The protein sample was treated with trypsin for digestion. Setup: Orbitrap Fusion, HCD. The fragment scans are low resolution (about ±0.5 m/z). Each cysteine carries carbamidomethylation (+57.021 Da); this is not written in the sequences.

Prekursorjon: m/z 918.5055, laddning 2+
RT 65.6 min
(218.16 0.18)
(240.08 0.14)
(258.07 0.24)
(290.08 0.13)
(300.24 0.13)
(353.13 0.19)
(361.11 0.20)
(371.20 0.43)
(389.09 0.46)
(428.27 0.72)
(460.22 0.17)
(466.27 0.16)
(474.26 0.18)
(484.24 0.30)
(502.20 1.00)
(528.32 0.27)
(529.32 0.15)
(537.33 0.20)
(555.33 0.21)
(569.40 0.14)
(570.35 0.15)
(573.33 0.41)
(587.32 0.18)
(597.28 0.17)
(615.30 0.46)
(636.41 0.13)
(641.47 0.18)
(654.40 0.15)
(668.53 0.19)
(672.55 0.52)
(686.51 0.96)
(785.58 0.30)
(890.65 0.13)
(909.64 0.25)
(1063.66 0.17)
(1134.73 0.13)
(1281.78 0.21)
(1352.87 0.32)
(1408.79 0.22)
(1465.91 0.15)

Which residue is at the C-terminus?
K, that is, lysine.

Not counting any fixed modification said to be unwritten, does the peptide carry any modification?
None.

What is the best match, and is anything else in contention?
EQLIAFAEQHQIPIAK
Assignment confidence: 0.99
Lower-ranked matches: none in contention

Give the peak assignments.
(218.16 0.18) y2
(240.08 0.14) b2-H2O
(258.07 0.24) b2
(290.08 0.13) ?
(300.24 0.13) ?
(353.13 0.19) b3-H2O
(361.11 0.20) ?
(371.20 0.43) b3
(389.09 0.46) ?
(428.27 0.72) y4
(460.22 0.17) ?
(466.27 0.16) b4-H2O
(474.26 0.18) ?
(484.24 0.30) b4
(502.20 1.00) ?
(528.32 0.27) ?
(529.32 0.15) ?
(537.33 0.20) b5-H2O
(555.33 0.21) b5
(569.40 0.14) ?
(570.35 0.15) ?
(573.33 0.41) ?
(587.32 0.18) ?
(597.28 0.17) ?
(615.30 0.46) ?
(636.41 0.13) ?
(641.47 0.18) y11 2+
(654.40 0.15) ?
(668.53 0.19) ?
(672.55 0.52) ?
(686.51 0.96) ?
(785.58 0.30) ?
(890.65 0.13) ?
(909.64 0.25) precursor-H2O 2+
(1063.66 0.17) y9
(1134.73 0.13) y10
(1281.78 0.21) y11
(1352.87 0.32) y12
(1408.79 0.22) b12
(1465.91 0.15) y13

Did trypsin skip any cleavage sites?
No.

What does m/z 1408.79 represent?
The peak at m/z 1408.79 is the ion b12, which here means the first 12 residues (EQLIAFAEQHQI), charge 1+.

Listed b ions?
b2, b3, b4, b5 and b12.